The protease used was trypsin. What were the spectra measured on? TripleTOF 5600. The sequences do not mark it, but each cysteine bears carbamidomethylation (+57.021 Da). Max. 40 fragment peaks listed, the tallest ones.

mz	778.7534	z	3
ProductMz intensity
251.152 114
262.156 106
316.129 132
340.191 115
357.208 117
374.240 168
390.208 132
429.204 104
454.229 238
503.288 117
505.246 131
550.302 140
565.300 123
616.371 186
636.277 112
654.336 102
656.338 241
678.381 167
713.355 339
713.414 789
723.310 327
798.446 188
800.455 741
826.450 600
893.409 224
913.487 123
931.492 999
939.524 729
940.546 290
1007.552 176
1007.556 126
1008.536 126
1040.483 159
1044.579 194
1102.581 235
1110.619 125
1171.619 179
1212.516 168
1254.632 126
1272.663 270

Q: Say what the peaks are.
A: 251.152 int LH; 357.208 y6^2; 374.240 y3; 454.229 int PLEN; 503.288 y4; 616.371 y5; 656.338 b5; 713.355 b6; 713.414 y6; 798.446 a7; 800.455 y7; 826.450 b7; 913.487 y8-H2O; 931.492 y8; 939.524 b8; 1044.579 y9; 1102.581 b9; 1171.619 b10-H2O; 1272.663 b11-H2O

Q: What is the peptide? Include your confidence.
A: LYLHEGILYSTIMSPLENLK, probability 0.99